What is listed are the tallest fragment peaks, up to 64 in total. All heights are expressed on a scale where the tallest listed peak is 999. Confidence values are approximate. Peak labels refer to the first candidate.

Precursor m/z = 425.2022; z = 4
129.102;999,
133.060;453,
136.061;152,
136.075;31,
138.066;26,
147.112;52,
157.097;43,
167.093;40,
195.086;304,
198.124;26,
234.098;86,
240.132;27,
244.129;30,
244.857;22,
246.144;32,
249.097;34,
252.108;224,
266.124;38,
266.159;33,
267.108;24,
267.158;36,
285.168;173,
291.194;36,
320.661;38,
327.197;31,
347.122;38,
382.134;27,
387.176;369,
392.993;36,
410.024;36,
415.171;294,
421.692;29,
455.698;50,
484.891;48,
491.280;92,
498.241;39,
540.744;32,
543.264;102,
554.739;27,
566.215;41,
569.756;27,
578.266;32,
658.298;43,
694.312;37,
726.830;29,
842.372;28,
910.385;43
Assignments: 133.060 = y1, 246.144 = y2, 578.266 = y10++, 195.086 = b2, 252.108 = b3, 415.171 = b4, 543.264 = b5, 320.661 = b6++, 842.372 = b8, 421.692 = b8++, 554.739 = b10++, 726.830 = b13++, 484.891 = b13+++, 569.756 = y10-NH3++, 234.098 = b3-H2O, 167.093 = a2, 387.176 = a4, 249.097 = int. EH-H2O, 266.159 = int. HK, 267.108 = int. EH, 382.134 = int. DEH, 566.215 = int. PSDEH, 694.312 = int. PSDEHK, 136.075 = immonium Y
Match: HGGYKPSDEHKTDLN, almost certain
Elemental formula: C72H108N22O26; Theoretical neutral mass: 1696.7805 Da; Precursor error: -0.5 ppm; Explained intensity: 53%; Bond coverage: 9 of 14; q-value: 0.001; Protein match: Creatine kinase B-type (CKB, A0A5F8ARU4); Species: Macaca mulatta; Precursor neutral mass: 1696.780 Da; Termini: one end was not made by the enzyme

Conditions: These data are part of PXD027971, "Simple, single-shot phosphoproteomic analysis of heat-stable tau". Organisms in this study: Macaca mulatta and Rattus norvegicus. Conditions of this sample: material: dorsolateral prefrontal cortex; time: 15.5 years of age; age group: young; extract: heat-stable fraction, TiO2 phosphopeptide enrichment. Digestion: trypsin. The instrument was Q Exactive.